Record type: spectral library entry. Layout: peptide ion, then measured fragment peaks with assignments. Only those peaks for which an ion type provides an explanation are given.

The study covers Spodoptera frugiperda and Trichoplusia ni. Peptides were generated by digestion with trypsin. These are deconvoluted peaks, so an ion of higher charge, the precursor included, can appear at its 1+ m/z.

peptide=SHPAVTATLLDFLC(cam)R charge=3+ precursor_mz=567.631
110.072 12 immonium H
120.081 36 immonium F
141.102 5 int(PA-CO)
155.081 10 int(TA-H2O)
158.092 7 y(1)-NH3
169.097 16 int(PA)
173.092 16 int(TA)
175.119 34 y(1)
187.144 10 int(TL-CO)
197.103 5 a(2)
199.181 15 int(LL-CO)
201.124 8 int(VT)
215.139 7 int(TL)
225.098 40 b(2)
227.176 6 int(LL)
229.117 9 int(LD)
235.106 7 int(DF-CO)
263.102 6 int(DF)
268.166 14 int(PAV)
318.122 21 y(2)-NH3
335.149 18 y(2)
342.201 5 int(LLD)
369.215 7 int(PAVT)
376.188 6 int(LDF)
393.187 15 b(4)
431.204 5 y(3)-NH3
440.251 4 int(PAVTA)
448.234 24 y(3)
492.256 24 b(5)
575.293 14 b(6)-H2O
593.305 14 b(6)
595.302 81 y(4)
646.330 16 b(7)-H2O
664.342 14 b(7)
710.329 100 y(5)
747.378 60 b(8)-H2O
765.389 22 b(8)
823.414 65 y(6)
860.460 12 b(9)-H2O
878.478 5 b(9)
936.500 12 y(7)
Estimated confidence: 99%

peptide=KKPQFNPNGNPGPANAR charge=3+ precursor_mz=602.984
120.081 8 immonium F
127.087 3 int(PG-CO)
129.102 22 b(2)^2+
155.082 7 int(PG)
169.097 2 int(PA)
175.119 7 y(1)
184.108 2 int(NP-CO)
186.088 1 int(AN)
198.124 3 int(PQ-CO)
212.103 8 int(NP)
226.119 17 int(PQ)
246.156 3 y(2)
257.197 5 b(2)
262.120 2 int(FN)
269.124 5 int(PNG)
283.140 2 int(PAN)
323.172 2 int(PGPA)
343.171 2 y(3)-NH3
360.199 3 y(3)
373.188 6 int(PQF)
383.167 6 int(NPNG)
431.237 5 y(4)
487.231 13 int(PQFN)
511.263 3 y(5)-NH3
528.289 50 y(5)
568.287 2 y(6)-NH3
585.310 30 y(6)
629.381 2 b(5)
665.338 5 y(7)-NH3
682.363 100 y(7)
726.396 4 b(6)-NH3
743.420 7 b(6)
796.406 4 y(8)
853.430 6 y(9)
954.516 2 b(8)
967.469 2 y(10)
1011.533 2 b(9)
1064.524 5 y(11)
1108.556 5 b(10)-NH3
1125.581 6 b(10)
Estimated confidence: 99%